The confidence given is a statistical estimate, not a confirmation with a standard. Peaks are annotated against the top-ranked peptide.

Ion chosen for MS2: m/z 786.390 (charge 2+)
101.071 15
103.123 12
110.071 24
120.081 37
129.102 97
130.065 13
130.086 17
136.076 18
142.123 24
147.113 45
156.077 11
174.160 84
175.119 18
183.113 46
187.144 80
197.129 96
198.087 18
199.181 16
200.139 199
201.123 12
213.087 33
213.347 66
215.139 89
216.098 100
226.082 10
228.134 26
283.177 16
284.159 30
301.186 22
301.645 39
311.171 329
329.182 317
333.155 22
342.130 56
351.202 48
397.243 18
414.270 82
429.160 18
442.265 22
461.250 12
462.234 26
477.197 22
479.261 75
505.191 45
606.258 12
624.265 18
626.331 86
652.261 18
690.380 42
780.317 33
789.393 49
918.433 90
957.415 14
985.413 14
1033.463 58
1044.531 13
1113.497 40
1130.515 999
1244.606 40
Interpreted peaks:
- 1130.515: y(9)
- 311.171: b(3)-H2O
- 329.182: b(3)
- 200.139: NI-CO internal
- 216.098: TN internal
- 129.102: y(1)-H2O
- 197.129: b(2)-H2O
- 918.433: y(7)
- 215.139: b(2)
- 626.331: y(5)
- 414.270: a(4)
- 187.144: a(2)
- 479.261: y(4)
- 1033.463: y(8)
- 342.130: PDE internal
- 789.393: y(6)
- 351.202: y(3)
- 147.113: y(1)
- 505.191: PDEY internal
- 1113.497: y(9)-NH3
- 120.081: imm. F
- 213.087: PD internal
- 780.317: PDEYFQ internal
- 228.134: NI internal
- 462.234: y(4)-NH3
- 333.155: FQG internal
- 301.186: a(3)
- 442.265: b(4)
- 652.261: PDEYF internal
- 198.087: TN-H2O internal
- 136.076: imm. Y
- 130.086: y(1)-NH3
- 101.071: imm. Q
- 461.250: y(4)-H2O
Candidate: ITNIPDEYFQGFK
Chance of being right: 0.99
Modifications: none
Calculated mass: 1570.7668 Da
Backbone bonds with an ion: 10 of 12
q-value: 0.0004

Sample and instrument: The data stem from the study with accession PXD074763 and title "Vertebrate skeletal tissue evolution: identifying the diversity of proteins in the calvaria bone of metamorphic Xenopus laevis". Species: Xenopus laevis. Sample details: material: calvaria bone (frontoparietal); time: stage NF60 (metamorphic tadpole). Proteolysis was carried out with trypsin. The peptides were measured on Q Exactive HF-X. Note that fragments of known charge are reported as if singly charged.